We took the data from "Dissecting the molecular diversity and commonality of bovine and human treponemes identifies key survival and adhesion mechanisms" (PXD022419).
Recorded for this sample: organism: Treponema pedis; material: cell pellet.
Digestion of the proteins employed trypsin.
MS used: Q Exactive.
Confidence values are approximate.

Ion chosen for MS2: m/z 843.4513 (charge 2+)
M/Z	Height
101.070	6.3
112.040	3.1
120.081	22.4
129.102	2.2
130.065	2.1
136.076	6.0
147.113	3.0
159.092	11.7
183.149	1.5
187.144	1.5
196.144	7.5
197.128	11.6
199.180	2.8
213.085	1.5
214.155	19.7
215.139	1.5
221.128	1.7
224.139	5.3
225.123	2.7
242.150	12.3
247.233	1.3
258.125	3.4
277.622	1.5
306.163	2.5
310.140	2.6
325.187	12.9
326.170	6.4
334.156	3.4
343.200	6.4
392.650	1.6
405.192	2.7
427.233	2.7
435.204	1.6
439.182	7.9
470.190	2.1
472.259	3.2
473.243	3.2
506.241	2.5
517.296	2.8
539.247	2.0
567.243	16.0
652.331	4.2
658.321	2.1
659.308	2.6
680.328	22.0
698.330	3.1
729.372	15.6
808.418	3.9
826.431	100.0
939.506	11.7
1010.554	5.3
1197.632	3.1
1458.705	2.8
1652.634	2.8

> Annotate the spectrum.
y1 147.113, y4 517.296, y6 729.372, y7 826.431, y8 939.506, y9 1010.554, b2 242.150, b3 343.200, y1-H2O 129.102, y7-H2O 808.418, b2-H2O 224.139, b2-NH3 225.123, b3-H2O 325.187, b3-NH3 326.170, b4-H2O 472.259, b4-NH3 473.243, b5-NH3 659.308, a1 101.070, a2 214.155, internal LT-CO 187.144, internal LT-H2O 197.128, internal PD 213.085, internal LT 215.139, internal WA 258.125, internal PPD 310.140, internal FW 334.156, internal FWA 405.192, internal TFW 435.204, internal PPDE 439.182, internal PDEQ 470.190, internal TFWA 506.241, internal PPDEQ 567.243, internal PPDEQI 680.328, immonium F 120.081, immonium W 159.092

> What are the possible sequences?
QLTFWALPPDEQIK
Match probability: 99%

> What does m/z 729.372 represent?
The signal at m/z 729.372 corresponds to y6, namely the last 6 residues (PDEQIK), charge 1+.

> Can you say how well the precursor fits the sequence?
Taking 843.4485 as the calculated m/z, the error equals +3.3 ppm.